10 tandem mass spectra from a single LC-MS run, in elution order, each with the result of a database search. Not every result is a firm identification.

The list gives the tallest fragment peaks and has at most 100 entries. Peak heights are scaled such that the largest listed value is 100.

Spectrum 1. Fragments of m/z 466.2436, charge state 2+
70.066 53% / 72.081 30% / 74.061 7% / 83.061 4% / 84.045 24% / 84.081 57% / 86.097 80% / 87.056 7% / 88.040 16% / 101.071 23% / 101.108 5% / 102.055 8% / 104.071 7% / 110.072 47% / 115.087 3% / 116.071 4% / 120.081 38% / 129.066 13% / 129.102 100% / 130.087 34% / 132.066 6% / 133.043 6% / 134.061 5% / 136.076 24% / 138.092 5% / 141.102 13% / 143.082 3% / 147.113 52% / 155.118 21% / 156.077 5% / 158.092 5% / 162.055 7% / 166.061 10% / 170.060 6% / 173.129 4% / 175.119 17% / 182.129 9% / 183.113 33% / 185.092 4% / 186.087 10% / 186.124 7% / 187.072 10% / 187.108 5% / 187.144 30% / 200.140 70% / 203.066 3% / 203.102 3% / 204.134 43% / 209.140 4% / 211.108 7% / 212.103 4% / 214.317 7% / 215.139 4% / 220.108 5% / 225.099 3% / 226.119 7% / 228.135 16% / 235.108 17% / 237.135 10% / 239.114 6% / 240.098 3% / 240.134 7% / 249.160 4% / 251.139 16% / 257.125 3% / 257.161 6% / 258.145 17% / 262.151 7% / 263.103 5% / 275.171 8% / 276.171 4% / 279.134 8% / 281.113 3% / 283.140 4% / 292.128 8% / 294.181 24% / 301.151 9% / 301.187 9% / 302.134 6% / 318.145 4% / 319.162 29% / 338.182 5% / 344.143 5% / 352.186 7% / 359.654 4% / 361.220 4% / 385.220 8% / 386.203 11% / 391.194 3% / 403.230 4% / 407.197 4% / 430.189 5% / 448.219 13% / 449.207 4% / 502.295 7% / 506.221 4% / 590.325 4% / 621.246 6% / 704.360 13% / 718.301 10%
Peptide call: KEGDQVQK
Est. probability: 40%
Other contenders: KEGDVQQK (prob. 10%)
These differ by one swap of neighbours.
Neutral mass: 930.473 Da
Fragment assignments, taking the likeliest candidate: 72.081 = immonium V, 84.045 = immonium E-H2O, 84.081 = immonium K-NH3, 88.040 = immonium D, 101.071 = immonium Q, 101.108 = a1, 102.055 = immonium E, 129.102 = y1-H2O, 130.087 = y1-NH3, 147.113 = y1, 240.134 = b2-H2O, 257.161 = y2-H2O, 258.145 = b2, 275.171 = y2, 430.189 = b4, 502.295 = y4
Another precursor seems to contribute: TIPDDESR, 2+, precursor 466.72. Ions: 175.119 = y1, 215.139 = b2, 262.151 = y2, 391.194 = y3, 506.221 = y4, 621.246 = y5, 718.301 = y6

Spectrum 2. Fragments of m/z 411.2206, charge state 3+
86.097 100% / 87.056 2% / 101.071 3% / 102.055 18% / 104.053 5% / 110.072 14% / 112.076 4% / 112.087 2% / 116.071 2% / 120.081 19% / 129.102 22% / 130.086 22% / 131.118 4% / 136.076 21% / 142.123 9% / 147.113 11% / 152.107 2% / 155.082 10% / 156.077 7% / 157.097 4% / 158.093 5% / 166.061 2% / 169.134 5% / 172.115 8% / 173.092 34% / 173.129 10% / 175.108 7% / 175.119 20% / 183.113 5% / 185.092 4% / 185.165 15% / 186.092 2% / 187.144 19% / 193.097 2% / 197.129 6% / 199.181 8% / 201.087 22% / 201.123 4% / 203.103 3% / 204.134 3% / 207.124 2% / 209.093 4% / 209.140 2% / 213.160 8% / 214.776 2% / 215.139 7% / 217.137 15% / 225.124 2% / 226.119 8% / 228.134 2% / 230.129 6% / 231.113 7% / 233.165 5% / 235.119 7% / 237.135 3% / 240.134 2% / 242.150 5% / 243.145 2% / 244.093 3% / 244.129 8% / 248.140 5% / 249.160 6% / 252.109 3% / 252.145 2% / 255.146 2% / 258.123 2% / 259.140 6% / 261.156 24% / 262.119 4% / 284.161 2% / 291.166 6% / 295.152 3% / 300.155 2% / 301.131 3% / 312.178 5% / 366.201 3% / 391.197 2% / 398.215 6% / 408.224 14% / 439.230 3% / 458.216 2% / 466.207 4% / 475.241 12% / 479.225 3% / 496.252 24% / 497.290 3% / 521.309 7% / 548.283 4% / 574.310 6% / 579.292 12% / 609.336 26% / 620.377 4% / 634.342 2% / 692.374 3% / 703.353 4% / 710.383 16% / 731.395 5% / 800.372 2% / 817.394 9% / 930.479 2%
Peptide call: TTVINEVYHR
Est. probability: 99%
Other contenders: n/a
Chemical formula: C54H86N16O17 | Monoisotopic mass: 1230.6357 Da | Organism: Staphylococcus aureus | Neutral mass: 1230.640 Da
Fragment assignments: 86.097 = immonium L/I, 87.056 = immonium N, 102.055 = immonium E, 110.072 = immonium H, 112.087 = immonium R-NH3, 136.076 = immonium Y, 158.093 = y1-NH3, 175.108 = a2, 175.119 = y1, 185.092 = b2-H2O, 203.103 = b2, 284.161 = b3-H2O, 295.152 = y2-NH3, 312.178 = y2, 458.216 = y3-NH3, 475.241 = y3, 574.310 = y4, 703.353 = y5, 800.372 = y6-NH3, 817.394 = y6, 930.479 = y7
Another precursor seems to contribute: AEVLFNK, 2+, precursor 410.73. Ions: 147.113 = y1, 201.087 = b2, 261.156 = y2, 300.155 = b3, 408.224 = y3, 521.309 = y4, 620.377 = y5

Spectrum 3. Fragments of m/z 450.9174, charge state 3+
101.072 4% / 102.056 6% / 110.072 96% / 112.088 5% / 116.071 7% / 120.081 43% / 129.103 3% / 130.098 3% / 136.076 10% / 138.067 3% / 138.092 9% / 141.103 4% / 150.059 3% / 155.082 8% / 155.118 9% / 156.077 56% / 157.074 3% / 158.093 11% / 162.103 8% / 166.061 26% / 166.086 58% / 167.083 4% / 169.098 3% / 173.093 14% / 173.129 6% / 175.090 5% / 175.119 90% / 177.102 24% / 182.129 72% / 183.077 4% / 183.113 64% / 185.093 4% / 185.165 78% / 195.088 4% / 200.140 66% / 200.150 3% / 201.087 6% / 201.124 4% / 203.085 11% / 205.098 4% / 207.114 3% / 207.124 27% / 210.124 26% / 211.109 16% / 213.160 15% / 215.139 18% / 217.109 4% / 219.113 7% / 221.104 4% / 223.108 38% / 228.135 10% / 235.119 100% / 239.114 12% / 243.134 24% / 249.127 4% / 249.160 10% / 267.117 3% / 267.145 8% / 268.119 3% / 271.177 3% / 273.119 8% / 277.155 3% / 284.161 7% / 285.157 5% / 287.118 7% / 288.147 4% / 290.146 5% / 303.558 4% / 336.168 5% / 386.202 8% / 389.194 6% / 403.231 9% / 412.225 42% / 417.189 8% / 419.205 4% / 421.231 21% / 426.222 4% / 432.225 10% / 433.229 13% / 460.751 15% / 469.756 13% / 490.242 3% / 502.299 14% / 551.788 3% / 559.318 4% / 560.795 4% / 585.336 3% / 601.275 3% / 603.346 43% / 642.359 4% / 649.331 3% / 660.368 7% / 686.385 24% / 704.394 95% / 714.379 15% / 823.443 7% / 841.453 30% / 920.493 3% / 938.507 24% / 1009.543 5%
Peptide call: VLEAPHTTVIDR
Est. probability: 99%
Other contenders: n/a
Chemical formula: C59H99N17O19 | Monoisotopic mass: 1349.7303 Da | Organism: Staphylococcus aureus | Neutral mass: 1349.730 Da
Fragment assignments: 102.056 = immonium E, 110.072 = immonium H, 112.088 = immonium R-NH3, 158.093 = y1-NH3, 175.119 = y1, 185.165 = a2, 213.160 = b2, 273.119 = y2-NH3, 290.146 = y2, 336.168 = int(PHT), 386.202 = y3-NH3, 403.231 = y3, 412.225 = y7-H2O²⁺, 421.231 = y7²⁺, 460.751 = y8-H2O²⁺, 469.756 = y8²⁺, 502.299 = y4, 560.795 = y10-H2O²⁺, 585.336 = y5-H2O, 603.346 = y5, 686.385 = y6-H2O, 704.394 = y6, 823.443 = y7-H2O, 841.453 = y7, 920.493 = y8-H2O, 938.507 = y8, 1009.543 = y9

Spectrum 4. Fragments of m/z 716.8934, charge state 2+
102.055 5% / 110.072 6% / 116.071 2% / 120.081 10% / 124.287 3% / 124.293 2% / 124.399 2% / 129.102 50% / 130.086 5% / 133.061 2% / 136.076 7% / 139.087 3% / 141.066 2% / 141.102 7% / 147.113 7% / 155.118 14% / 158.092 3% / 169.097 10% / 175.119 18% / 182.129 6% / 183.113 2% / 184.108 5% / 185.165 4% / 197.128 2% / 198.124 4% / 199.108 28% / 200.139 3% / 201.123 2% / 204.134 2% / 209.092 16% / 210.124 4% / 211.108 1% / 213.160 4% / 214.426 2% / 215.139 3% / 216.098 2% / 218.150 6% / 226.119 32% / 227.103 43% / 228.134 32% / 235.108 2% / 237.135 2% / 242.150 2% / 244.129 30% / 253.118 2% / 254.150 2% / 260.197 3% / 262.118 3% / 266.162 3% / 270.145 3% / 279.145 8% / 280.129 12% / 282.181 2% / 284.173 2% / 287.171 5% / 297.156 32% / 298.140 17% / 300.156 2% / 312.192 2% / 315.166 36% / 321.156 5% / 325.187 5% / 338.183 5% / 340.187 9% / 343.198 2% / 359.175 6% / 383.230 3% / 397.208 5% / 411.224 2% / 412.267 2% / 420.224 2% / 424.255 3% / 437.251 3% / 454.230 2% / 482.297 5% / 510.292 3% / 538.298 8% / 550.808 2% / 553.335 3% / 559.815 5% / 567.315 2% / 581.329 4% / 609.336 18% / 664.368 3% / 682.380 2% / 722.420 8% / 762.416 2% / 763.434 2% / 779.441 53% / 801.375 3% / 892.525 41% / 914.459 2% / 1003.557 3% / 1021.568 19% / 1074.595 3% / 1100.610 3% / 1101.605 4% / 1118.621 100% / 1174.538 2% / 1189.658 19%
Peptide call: DKAPEIGLATVYR
Est. probability: 99%
Other contenders: n/a
Chemical formula: C64H105N17O20 | Monoisotopic mass: 1431.7722 Da | Neutral mass: 1431.772 Da
Fragment assignments: 102.055 = immonium E, 136.076 = immonium Y, 141.102 = int(AP-CO), 158.092 = y1-NH3, 169.097 = int(AP), 175.119 = y1, 183.113 = int(TV-H2O), 200.139 = int(KA), 201.123 = int(TV), 226.119 = b2-H2O, 227.103 = b2-NH3, 242.150 = int(GLA), 244.129 = b2, 287.171 = a3, 297.156 = b3-H2O, 298.140 = b3-NH3, 300.156 = int(EIG), 315.166 = b3, 321.156 = y2-NH3, 338.183 = y2, 340.187 = int(PEI), 343.198 = int(GLAT), 397.208 = int(PEIG), 411.224 = int(APEI), 420.224 = y3-NH3, 437.251 = y3, 510.292 = int(PEIGL), 538.298 = y4, 550.808 = y10-H2O²⁺, 559.815 = y10²⁺, 581.329 = int(PEIGLA), 609.336 = y5, 722.420 = y6, 762.416 = y7-NH3, 779.441 = y7, 892.525 = y8, 1003.557 = y9-H2O, 1021.568 = y9, 1100.610 = y10-H2O, 1101.605 = y10-H2O iso1, 1118.621 = y10, 1189.658 = y11

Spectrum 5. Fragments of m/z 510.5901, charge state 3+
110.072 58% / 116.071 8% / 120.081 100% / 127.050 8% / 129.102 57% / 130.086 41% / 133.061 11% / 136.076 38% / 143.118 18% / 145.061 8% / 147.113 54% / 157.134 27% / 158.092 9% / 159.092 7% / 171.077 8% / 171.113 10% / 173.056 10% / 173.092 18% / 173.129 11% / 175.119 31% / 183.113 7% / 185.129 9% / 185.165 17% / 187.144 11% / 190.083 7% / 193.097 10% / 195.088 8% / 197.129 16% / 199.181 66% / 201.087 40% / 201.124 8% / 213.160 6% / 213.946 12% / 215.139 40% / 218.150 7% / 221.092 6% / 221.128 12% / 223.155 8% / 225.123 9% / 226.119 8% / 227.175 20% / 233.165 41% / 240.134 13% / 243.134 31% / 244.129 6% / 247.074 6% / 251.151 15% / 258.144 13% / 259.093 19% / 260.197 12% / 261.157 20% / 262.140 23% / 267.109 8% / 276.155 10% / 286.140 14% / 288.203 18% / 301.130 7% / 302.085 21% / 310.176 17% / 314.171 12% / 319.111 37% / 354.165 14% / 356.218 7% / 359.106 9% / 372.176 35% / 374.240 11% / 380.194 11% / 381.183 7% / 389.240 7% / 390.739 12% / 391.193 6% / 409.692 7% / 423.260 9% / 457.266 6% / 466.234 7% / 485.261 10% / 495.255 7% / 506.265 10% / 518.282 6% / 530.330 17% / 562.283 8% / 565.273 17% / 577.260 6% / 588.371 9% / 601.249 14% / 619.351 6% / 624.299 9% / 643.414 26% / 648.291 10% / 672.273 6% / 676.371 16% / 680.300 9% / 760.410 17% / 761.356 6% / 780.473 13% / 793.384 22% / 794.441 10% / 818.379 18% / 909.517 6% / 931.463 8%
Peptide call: DGIAEILGHENYAK
Est. probability: 99%
Other contenders: n/a
Chemical formula: C67H104N18O23 | Monoisotopic mass: 1528.7522 Da | Neutral mass: 1528.748 Da
Fragment assignments: 110.072 = immonium H, 129.102 = y1-H2O, 130.086 = y1-NH3, 136.076 = immonium Y, 145.061 = a2, 147.113 = y1, 173.056 = b2, 201.124 = y2-NH3, 218.150 = y2, 258.144 = a3, 286.140 = b3, 314.171 = int(IAE), 356.218 = int(EIL), 372.176 = y6-H2O²⁺, 381.183 = y6²⁺, 409.692 = y7²⁺, 466.234 = y8²⁺, 495.255 = y4, 624.299 = y5, 761.356 = y6, 818.379 = y7, 931.463 = y8

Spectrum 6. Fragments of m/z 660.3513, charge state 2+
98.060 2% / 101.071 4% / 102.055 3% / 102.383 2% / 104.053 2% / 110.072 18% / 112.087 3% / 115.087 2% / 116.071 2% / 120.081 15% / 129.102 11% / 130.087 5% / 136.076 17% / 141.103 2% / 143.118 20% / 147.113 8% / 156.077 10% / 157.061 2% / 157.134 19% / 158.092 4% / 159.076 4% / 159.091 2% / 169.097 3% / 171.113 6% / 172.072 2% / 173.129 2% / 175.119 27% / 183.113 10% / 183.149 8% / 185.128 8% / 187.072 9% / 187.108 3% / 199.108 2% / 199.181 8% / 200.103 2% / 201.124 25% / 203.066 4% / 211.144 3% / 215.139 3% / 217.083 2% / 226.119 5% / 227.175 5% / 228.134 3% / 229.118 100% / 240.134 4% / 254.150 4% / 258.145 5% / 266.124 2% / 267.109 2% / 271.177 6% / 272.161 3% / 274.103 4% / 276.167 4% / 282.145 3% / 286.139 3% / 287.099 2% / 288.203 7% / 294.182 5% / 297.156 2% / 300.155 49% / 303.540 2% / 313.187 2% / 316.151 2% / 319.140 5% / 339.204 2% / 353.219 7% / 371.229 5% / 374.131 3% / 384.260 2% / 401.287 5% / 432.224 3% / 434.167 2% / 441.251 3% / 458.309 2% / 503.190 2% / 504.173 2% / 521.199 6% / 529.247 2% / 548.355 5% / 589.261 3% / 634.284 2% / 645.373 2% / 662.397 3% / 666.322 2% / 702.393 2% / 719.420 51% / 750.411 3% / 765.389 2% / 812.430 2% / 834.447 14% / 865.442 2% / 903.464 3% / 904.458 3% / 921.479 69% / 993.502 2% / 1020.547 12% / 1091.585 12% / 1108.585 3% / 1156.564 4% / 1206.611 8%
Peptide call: IDAVSDGNFILR
Est. probability: 99%
Other contenders: n/a
Chemical formula: C58H94N16O19 | Monoisotopic mass: 1318.6881 Da | Neutral mass: 1318.688 Da
Fragment assignments: 112.087 = immonium R-NH3, 120.081 = immonium F, 143.118 = int(AV-CO), 158.092 = y1-NH3, 159.076 = int(DA-CO), 169.097 = int(VS-H2O), 171.113 = int(AV), 172.072 = int(GN), 175.119 = y1, 187.072 = int(DA), 187.108 = int(VS), 199.181 = int(IL-CO), 201.124 = a2, 203.066 = int(SD), 227.175 = int(IL), 229.118 = b2, 240.134 = int(AVS-H2O), 258.145 = int(AVS), 271.177 = y2-NH3, 272.161 = a3, 282.145 = b3-H2O, 286.139 = int(DAV), 287.099 = int(DGN), 288.203 = y2, 300.155 = b3, 319.140 = int(GNF), 374.131 = int(SDGN), 384.260 = y3-NH3, 401.287 = y3, 432.224 = int(GNFI), 434.167 = int(DGNF), 548.355 = y4, 645.373 = y5-NH3, 662.397 = y5, 702.393 = y6-NH3, 719.420 = y6, 834.447 = y7, 903.464 = y8-H2O, 904.458 = y8-NH3, 921.479 = y8, 1020.547 = y9, 1091.585 = y10, 1206.611 = y11

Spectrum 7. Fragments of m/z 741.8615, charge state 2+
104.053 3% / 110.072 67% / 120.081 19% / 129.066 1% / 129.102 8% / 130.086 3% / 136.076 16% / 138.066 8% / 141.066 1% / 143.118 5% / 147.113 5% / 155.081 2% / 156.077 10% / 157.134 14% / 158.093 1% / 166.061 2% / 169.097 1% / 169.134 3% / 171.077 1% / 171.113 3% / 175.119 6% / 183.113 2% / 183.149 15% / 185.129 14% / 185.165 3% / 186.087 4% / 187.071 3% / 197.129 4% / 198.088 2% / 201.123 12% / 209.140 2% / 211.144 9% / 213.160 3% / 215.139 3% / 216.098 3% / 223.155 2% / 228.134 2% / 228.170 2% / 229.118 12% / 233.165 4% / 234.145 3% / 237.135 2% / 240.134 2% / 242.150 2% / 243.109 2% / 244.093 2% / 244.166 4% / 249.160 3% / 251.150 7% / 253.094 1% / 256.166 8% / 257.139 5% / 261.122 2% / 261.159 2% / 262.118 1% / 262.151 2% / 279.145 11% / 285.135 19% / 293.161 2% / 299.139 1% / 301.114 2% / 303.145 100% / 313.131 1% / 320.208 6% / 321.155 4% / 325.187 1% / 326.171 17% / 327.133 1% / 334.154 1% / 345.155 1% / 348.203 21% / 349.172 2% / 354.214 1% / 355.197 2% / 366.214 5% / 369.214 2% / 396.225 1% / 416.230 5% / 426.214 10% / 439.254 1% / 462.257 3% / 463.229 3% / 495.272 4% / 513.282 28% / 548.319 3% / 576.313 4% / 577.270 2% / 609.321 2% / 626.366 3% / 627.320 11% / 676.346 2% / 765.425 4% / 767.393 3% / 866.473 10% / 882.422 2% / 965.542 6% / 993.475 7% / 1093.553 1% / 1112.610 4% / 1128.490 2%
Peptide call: AIAVDMDGTFLDSK
Est. probability: 90%
Other contenders: n/a
Chemical formula: C64H103N15O23S | Monoisotopic mass: 1481.7072 Da | Neutral mass: 1481.708 Da
Fragment assignments: 104.053 = immonium M, 120.081 = immonium F, 129.102 = y1-H2O, 130.086 = y1-NH3, 147.113 = y1, 157.134 = a2, 185.129 = b2, 228.170 = a3, 234.145 = y2, 256.166 = b3, 349.172 = y3, 462.257 = y4, 609.321 = y5, 767.393 = y7, 882.422 = y8, 1128.490 = y10

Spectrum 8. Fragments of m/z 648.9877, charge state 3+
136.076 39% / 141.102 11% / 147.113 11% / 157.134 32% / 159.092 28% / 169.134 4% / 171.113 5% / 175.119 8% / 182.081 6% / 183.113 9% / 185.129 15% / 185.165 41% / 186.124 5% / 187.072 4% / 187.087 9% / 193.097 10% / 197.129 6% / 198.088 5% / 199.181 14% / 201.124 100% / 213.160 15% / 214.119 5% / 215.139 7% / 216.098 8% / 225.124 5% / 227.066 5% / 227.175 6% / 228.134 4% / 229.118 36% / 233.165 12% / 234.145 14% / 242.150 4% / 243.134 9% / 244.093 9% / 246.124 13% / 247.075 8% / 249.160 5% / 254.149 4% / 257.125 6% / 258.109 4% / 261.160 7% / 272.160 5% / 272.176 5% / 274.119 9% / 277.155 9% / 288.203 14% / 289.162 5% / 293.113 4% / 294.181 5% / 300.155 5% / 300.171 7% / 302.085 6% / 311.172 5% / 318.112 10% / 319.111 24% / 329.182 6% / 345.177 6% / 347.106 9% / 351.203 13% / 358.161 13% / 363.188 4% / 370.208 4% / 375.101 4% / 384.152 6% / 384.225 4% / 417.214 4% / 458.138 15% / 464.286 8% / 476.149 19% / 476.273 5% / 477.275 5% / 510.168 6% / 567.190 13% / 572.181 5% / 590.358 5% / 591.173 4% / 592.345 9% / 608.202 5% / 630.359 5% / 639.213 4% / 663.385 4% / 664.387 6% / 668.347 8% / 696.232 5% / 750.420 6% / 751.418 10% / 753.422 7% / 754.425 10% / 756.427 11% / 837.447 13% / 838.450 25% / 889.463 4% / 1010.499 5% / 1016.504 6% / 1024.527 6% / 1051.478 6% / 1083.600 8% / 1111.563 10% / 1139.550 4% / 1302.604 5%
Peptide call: VLMDAIYELNDHQDLR
Est. probability: 90%
Other contenders: n/a
Chemical formula: C84H133N23O28S | Monoisotopic mass: 1943.9411 Da | Neutral mass: 1943.941 Da
Fragment assignments: 136.076 = immonium Y, 175.119 = y1, 185.165 = a2, 213.160 = b2, 288.203 = y2, 668.347 = y5, 1010.499 = y8, 1139.550 = y9, 1302.604 = y10

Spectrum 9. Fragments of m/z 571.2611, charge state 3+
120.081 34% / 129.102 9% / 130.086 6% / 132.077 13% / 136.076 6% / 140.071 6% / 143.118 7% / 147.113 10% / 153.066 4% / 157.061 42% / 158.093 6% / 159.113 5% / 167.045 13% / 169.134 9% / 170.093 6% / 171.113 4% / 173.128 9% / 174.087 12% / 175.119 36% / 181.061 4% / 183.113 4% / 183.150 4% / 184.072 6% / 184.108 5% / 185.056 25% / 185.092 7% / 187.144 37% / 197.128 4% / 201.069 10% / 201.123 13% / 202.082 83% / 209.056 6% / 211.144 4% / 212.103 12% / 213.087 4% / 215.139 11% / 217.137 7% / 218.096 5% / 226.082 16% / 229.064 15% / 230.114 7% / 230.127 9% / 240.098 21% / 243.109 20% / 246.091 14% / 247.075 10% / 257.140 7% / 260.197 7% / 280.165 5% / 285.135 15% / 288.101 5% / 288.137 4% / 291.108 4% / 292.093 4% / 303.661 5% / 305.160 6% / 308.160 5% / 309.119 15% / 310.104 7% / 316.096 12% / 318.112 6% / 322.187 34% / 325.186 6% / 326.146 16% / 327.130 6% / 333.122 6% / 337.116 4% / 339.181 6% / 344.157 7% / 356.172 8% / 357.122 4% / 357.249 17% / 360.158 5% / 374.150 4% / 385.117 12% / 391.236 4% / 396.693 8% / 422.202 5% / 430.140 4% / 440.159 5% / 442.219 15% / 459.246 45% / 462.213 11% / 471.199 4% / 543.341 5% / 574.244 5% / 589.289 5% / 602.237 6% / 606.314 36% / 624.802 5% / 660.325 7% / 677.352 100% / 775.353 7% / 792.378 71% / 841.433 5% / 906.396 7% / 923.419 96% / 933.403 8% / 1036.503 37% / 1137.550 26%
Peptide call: SNMNQTIMDAFHFR
Est. probability: 99%
Other contenders: n/a
Chemical formula: C73H110N22O22S2 | Monoisotopic mass: 1710.7606 Da | Organism: Staphylococcus aureus | Neutral mass: 1710.761 Da
Fragment assignments: 120.081 = immonium F, 158.093 = y1-NH3, 174.087 = a2, 175.119 = y1, 184.072 = b2-H2O, 185.056 = b2-NH3, 187.144 = int(TI-CO), 197.128 = int(TI-H2O), 202.082 = b2, 212.103 = int(QT-H2O), 215.139 = int(TI), 218.096 = int(NM-CO), 230.114 = int(QT), 230.127 = y3²⁺, 243.109 = int(NQ), 246.091 = int(NM), 247.075 = int(MD), 257.140 = int(FH-CO), 285.135 = int(FH), 303.661 = y4²⁺, 305.160 = y2-NH3, 316.096 = b3-NH3, 318.112 = int(MDA), 322.187 = y2, 326.146 = int(NQT-H2O), 333.122 = b3, 339.181 = y5²⁺, 344.157 = int(NQT), 356.172 = int(AFH), 360.158 = int(IMD), 374.150 = int(MNQ), 396.693 = y6²⁺, 430.140 = b4-NH3, 442.219 = y3-NH3, 459.246 = y3, 462.213 = y7²⁺, 471.199 = int(DAFH), 589.289 = y4-NH3, 606.314 = y4, 660.325 = y5-NH3, 677.352 = y5, 775.353 = y6-NH3, 792.378 = y6, 906.396 = y7-NH3, 923.419 = y7, 1036.503 = y8, 1137.550 = y9

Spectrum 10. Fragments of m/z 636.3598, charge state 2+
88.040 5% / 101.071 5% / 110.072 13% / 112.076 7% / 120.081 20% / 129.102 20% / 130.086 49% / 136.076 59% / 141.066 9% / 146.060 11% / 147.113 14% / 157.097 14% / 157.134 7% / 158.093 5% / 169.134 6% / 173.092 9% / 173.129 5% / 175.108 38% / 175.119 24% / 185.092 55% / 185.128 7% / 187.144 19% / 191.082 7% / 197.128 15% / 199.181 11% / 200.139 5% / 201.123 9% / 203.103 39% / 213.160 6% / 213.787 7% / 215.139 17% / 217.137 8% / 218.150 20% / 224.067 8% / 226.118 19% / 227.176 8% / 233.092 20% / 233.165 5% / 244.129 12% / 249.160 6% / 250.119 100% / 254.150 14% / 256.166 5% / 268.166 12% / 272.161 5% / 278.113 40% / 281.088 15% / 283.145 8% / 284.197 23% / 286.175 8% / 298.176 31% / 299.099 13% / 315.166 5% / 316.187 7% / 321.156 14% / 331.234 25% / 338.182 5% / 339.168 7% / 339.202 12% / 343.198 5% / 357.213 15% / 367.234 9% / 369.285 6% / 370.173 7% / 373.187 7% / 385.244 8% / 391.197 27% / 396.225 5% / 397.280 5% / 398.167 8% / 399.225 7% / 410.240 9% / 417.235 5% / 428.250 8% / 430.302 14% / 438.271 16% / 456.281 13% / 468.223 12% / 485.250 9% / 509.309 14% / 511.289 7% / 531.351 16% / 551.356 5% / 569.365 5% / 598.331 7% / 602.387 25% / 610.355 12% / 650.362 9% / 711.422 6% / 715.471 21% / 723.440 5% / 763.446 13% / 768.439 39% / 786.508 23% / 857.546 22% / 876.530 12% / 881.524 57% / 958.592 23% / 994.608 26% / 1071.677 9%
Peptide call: NYILGLIFYR
Est. probability: 99%
Other contenders: n/a
Chemical formula: C63H94N14O14 | Monoisotopic mass: 1270.7074 Da | Neutral mass: 1270.705 Da
Fragment assignments: 120.081 = immonium F, 136.076 = immonium Y, 158.093 = y1-NH3, 175.119 = y1, 250.119 = a2, 278.113 = b2, 284.197 = int(ILG), 321.156 = y2-NH3, 338.182 = y2, 373.187 = b3-H2O, 391.197 = b3, 397.280 = int(ILGL), 468.223 = y3-NH3, 485.250 = y3, 598.331 = y4, 711.422 = y5, 768.439 = y6, 881.524 = y7, 994.608 = y8

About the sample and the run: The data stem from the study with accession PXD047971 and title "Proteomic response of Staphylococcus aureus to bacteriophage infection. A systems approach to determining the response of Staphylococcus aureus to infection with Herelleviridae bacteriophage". The sample was sourced from Staphylococcus aureus. The study asks how a phage-resistant clinical Staphylococcus aureus strain of sequence type 239 responds to infection with a Herelleviridae phage. Exponential cultures were either infected with phage vB_SauM-515A1 at MOI 10 or left uninfected for 30 min, in three biological replicates, and analysed by proteomics alongside transcriptomics. Sample conditions: strain: SA191REV (sequence type 239); material: cells; medium: LB. The peptides come from proteins digested with trypsin. The mass spectrometer used for acquisition was Q Exactive HF.